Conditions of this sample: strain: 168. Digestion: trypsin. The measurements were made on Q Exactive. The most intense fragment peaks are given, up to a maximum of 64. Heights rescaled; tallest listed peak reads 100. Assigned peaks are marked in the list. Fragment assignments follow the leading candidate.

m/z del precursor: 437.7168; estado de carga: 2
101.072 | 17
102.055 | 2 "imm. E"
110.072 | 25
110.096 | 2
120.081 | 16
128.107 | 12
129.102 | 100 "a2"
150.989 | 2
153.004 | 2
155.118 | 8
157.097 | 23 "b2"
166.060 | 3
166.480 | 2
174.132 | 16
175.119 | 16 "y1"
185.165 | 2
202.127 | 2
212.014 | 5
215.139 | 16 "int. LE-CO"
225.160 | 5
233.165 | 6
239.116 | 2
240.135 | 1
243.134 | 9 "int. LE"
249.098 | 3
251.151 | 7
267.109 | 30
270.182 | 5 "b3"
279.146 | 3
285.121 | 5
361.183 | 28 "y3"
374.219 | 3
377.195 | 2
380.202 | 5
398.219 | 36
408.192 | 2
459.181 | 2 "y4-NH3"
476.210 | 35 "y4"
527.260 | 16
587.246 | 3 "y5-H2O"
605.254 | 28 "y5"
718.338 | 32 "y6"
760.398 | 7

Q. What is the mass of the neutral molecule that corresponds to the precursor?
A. By the relation M = (m/z − 1.00728) × 2, M is 873.419 Da.

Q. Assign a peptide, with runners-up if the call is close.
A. GVLEN(deam)GER (99%)